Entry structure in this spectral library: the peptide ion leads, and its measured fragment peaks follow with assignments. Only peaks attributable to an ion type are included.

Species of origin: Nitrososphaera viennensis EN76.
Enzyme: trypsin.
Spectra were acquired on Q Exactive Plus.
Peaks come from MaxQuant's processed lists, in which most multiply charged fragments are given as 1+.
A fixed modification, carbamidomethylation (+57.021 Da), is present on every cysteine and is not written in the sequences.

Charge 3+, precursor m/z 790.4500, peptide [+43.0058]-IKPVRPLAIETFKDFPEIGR
* 175.119; 5 y(1)
* 232.140; 4 y(2)
* 268.166; 4 b(2)-NH3
* 276.171; 5 internal FK
* 345.224; 12 y(3)
* 353.228; 3 internal PVR
* 391.195; 2 internal FKD
* 571.320; 35 y(5)
* 718.388; 51 y(6)
* 817.968; 3 b(14)-NH3++
* 833.416; 62 y(7)
* 918.589; 4 b(8)
* 961.509; 37 y(8)
* 1031.677; 6 b(9)
* 1034.076; 3 y(18)-H2O++
* 1108.579; 18 y(9)
* 1160.717; 16 b(10)
* 1209.627; 21 y(10)
* 1243.748; 4 b(11)-H2O
* 1261.758; 11 b(11)
* 1320.652; 1 y(11)-H2O
* 1338.668; 9 y(11)
* 1380.834; 4 a(12)
* 1408.844; 9 b(12)
* 1536.934; 1 b(13)
* 1651.953; 12 b(14)
* 1799.017; 5 b(15)
* 2068.129; 11 y(18)-NH3
* 2085.151; 88 y(18)
* 2213.237; 10 y(19)
* 2369.335; 100 precursor
Posterior probability: 0.85

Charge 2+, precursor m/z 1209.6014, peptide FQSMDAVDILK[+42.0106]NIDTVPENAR
* 175.119; 4 y(1)
* 259.108; 1 b(2)-NH3
* 276.134; 8 b(2)
* 286.139; 1 internal DAV
* 334.104; 2 internal SMD
* 345.158; 2 b(3)-H2O
* 360.198; 4 y(3)
* 363.168; 1 b(3)
* 405.142; 1 internal SMDA
* 569.271; 1 y(5)-NH3
* 586.295; 100 y(5)
* 609.232; 3 b(5)
* 662.262; 2 b(6)-H2O
* 685.362; 6 y(6)
* 786.410; 17 y(7)
* 894.374; 4 b(8)
* 901.439; 18 y(8)
* 1007.436; 1 b(9)
* 1014.517; 9 y(9)
* 1128.568; 25 y(10)
* 1298.667; 21 y(11)
* 1411.758; 20 y(12)
* 1524.822; 13 y(13)
* 1639.855; 22 y(14)
* 1738.917; 8 y(15)
* 1809.996; 1 y(16)
Posterior probability: 0.90

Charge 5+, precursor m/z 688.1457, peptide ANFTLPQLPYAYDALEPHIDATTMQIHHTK
* 248.160; 6 y(2)
* 261.123; 46 internal PY
* 275.124; 5 internal HH
* 279.097; 7 internal YD
* 332.159; 40 internal PYA
* 339.203; 39 internal LPQ
* 350.134; 18 internal AYD
* 367.207; 4 y(3)-H2O
* 385.218; 17 y(3)
* 416.192; 9 b(4)-H2O
* 417.182; 6 b(4)-NH3
* 434.204; 9 b(4)
* 452.285; 3 internal LPQL
* 463.228; 3 internal PHID
* 495.222; 5 internal PYAY
* 522.279; 20 y(4)
* 529.275; 34 b(5)-H2O
* 547.288; 24 b(5)
* 610.252; 10 internal PYAYD
* 670.355; 8 internal PQLPYA
* 754.378; 14 b(7)-H2O
* 763.419; 10 y(6)
* 766.890; 5 y(13)++
* 772.393; 17 b(7)
* 868.451; 5 b(8)-NH3
* 885.481; 4 b(8)
* 894.460; 5 y(7)
* 995.496; 9 y(8)
* 1096.567; 5 y(9)
* 1146.551; 14 y(20)++
* 1167.588; 9 y(10)
* 1282.626; 26 y(11)
* 1395.699; 10 y(12)
* 1611.801; 12 y(14)-H2O
* 1629.813; 100 y(14)
* 1758.859; 8 y(15)
* 1871.941; 11 y(16)
* 1942.979; 12 y(17)
* 2058.008; 32 y(18)
* 2221.064; 19 y(19)
* 2455.173; 9 y(21)
* 2552.216; 22 y(22)
Posterior probability: 0.99